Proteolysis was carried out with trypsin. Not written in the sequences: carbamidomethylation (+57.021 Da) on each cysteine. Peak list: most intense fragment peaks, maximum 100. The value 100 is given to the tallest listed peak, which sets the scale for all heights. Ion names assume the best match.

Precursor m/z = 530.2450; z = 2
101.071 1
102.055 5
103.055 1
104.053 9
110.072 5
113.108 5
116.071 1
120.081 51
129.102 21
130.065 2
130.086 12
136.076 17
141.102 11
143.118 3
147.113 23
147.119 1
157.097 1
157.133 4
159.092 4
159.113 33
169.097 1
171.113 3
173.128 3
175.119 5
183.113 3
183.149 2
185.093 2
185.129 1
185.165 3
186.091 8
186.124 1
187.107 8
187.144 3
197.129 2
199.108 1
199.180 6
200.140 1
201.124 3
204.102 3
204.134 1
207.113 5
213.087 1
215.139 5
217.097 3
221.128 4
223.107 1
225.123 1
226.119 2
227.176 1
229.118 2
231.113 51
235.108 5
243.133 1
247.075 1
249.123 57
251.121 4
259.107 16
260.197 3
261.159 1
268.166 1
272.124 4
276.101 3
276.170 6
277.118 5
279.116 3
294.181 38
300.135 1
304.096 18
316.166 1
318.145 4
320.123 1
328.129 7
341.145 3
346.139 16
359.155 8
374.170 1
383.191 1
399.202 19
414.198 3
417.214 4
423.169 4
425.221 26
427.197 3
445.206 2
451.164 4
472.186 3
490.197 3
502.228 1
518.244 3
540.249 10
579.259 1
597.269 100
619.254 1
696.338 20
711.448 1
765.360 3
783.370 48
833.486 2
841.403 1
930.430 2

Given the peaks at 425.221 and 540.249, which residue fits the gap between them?
The residue mass of aspartate (D) is 115.027, which matches the gap of 115.028.

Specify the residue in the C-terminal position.
Residue: lysine (K).

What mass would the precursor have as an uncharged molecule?
1058.475 Da, found by subtracting 1.00728 from the m/z and multiplying the difference by 2.

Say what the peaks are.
[(147.113, "y1 +K"), (294.181, "y2 +F"), (425.221, "y3 +M"), (540.249, "y4 +D"), (597.269, "y5 +G"), (696.338, "y6 +V"), (783.370, "y7 +S"), (930.430, "y8 +F"), (277.118, "b2 +EF"), (129.102, "y1-H2O"), (130.086, "y1-NH3"), (276.170, "y2-H2O"), (579.259, "y5-H2O"), (765.360, "y7-H2O"), (259.107, "b2-H2O"), (346.139, "b3-H2O"), (445.206, "b4-H2O"), (502.228, "b5-H2O"), (102.055, "a1"), (249.123, "a2"), (157.097, "VG internal"), (159.113, "SV-CO internal"), (169.097, "SV-H2O internal"), (187.107, "SV internal"), (207.113, "FS-CO internal"), (217.097, "FS-H2O internal"), (235.108, "FS internal"), (247.075, "DM internal"), (251.121, "MF-CO internal"), (272.124, "VGD internal"), (279.116, "MF internal"), (304.096, "GDM internal"), (359.155, "SVGD internal"), (451.164, "GDMF internal"), (104.053, "imm. M"), (120.081, "imm. F")]

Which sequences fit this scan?
EFSVGDMFK - confident

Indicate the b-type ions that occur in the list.
b2.

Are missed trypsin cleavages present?
There are none.